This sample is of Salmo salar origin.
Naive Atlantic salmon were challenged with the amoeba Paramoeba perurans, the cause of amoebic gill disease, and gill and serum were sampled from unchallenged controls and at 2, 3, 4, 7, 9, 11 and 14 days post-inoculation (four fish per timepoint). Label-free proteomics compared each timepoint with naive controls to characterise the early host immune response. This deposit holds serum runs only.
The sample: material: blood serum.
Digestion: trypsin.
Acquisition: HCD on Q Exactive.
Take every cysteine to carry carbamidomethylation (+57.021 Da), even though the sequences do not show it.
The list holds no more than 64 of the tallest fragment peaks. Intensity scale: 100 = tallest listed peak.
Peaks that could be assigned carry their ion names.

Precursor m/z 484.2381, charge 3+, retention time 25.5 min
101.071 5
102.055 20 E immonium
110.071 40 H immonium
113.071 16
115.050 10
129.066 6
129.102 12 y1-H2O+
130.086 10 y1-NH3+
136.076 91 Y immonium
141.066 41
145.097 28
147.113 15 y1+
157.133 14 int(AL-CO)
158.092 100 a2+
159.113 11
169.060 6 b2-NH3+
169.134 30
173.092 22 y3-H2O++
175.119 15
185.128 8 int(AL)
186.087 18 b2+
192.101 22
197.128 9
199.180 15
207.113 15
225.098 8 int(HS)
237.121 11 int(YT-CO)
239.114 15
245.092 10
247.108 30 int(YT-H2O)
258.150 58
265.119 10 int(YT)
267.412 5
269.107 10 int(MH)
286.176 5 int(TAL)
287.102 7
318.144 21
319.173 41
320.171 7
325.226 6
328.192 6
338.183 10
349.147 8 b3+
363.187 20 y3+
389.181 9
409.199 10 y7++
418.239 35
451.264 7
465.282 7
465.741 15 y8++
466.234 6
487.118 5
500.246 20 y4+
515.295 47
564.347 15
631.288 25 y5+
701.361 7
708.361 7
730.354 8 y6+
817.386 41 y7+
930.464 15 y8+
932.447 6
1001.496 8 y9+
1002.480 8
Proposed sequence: NAYTALSVMHSEK
Match confidence: firm
Alternatives: -
Calculated monoisotopic mass: 1449.6922 Da
Intensity explained: 51%
Bonds covered: 10 of 12
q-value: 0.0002
Observed mass: 1449.692 Da
Likely interfering peptide: LITHVLAGEPVGSR/3 at m/z 483.61, with y1+ 175.119, y3+ 319.173, y4+ 418.239, b4+ 465.282, y5+ 515.295, b5+ 564.347, y7+ 701.361